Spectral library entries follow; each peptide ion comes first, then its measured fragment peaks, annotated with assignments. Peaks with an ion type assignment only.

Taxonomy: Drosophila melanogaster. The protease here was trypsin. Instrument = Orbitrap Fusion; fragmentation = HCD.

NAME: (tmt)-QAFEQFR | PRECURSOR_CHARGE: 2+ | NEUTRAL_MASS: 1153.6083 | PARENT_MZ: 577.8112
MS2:
112.087,15.8 (immonium R-NH3)
120.081,100.0 (immonium F)
158.092,45.6 (y1-NH3)
175.119,74.8 (y1)
191.117,5.7 (internal AF-CO)
219.112,11.2 (internal AF)
230.169,58.6 (intact tag)
240.097,7.2 (internal EQ-H2O)
258.108,10.8 (internal EQ)
277.118,9.0 (internal FE)
305.160,25.4 (y2-NH3)
322.186,10.8 (y2)
330.233,25.8 (a1)
348.153,6.4 (internal AFE)
358.228,49.1 (b1)
401.270,10.1 (a2)
405.176,9.5 (internal FEQ)
429.265,65.4 (b2)
433.218,8.9 (y3-NH3)
450.245,29.5 (y3)
476.213,6.3 (internal AFEQ)
548.338,14.0 (a3)
569.296,7.0 (parent-NH3^2+)
677.381,18.3 (a4)
705.376,69.3 (b4)
726.355,15.5 (y5)
797.392,33.2 (y6)
805.439,11.0 (a5)
833.434,33.2 (b5)
Match confidence: almost certain

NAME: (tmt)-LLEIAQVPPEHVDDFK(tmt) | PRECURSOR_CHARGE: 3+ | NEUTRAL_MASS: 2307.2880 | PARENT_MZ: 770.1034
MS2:
110.071,40.9 (immonium H)
120.081,48.2 (immonium F)
230.169,100.0 (intact tag)
299.170,9.9 (internal AQV)
315.258,7.6 (a1)
324.154,7.4 (internal PPE)
343.253,26.6 (b1)
376.275,44.0 (y1)
456.337,16.1 (b2)
495.268,11.3 (y6^2+)
495.765,12.8 (y6^2+ 13C)
523.344,18.4 (y2)
585.381,52.9 (b3)
638.366,18.7 (y3)
656.839,18.9 (y9^2+)
657.340,20.7 (y9^2+ 13C)
698.463,42.4 (b4)
753.398,12.0 (y4)
852.467,18.2 (y5)
897.560,41.8 (b6)
996.628,17.9 (b7)
Match confidence: almost certain

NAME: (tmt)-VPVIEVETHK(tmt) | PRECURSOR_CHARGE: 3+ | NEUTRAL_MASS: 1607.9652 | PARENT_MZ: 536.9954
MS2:
110.071,49.1 (immonium H)
169.133,15.2 (internal PV-CO)
197.128,20.9 (internal PV)
201.123,8.6 (internal EV-CO)
229.118,5.7 (internal EV)
230.169,94.2 (intact tag)
239.113,9.4 (internal TH)
243.133,8.3 (internal IE)
257.170,54.3 (y2^2+)
298.690,3.0 (y3-H2O^2+)
301.243,32.8 (a1)
307.694,15.8 (y3^2+)
310.212,6.3 (internal PVI)
329.238,86.4 (b1)
363.210,9.9 (y4-H2O^2+)
372.216,4.0 (y4^2+)
376.275,95.3 (y1)
421.750,6.2 (y5^2+)
426.290,10.2 (b2)
439.254,10.0 (internal PVIE)
477.266,3.0 (y6-H2O^2+)
497.364,13.7 (a3)
513.334,50.3 (y2)
525.359,100.0 (b3)
596.374,3.8 (y3-H2O)
610.448,8.8 (a4)
614.382,37.2 (y3)
638.443,54.2 (b4)
725.413,12.0 (y4-H2O)
739.490,9.3 (a5)
743.424,27.0 (y4)
767.485,76.1 (b5)
842.492,11.9 (y5)
866.554,9.9 (b6)
953.525,5.9 (y6-H2O)
971.533,7.8 (y6)
995.597,9.2 (b7)
Match confidence: almost certain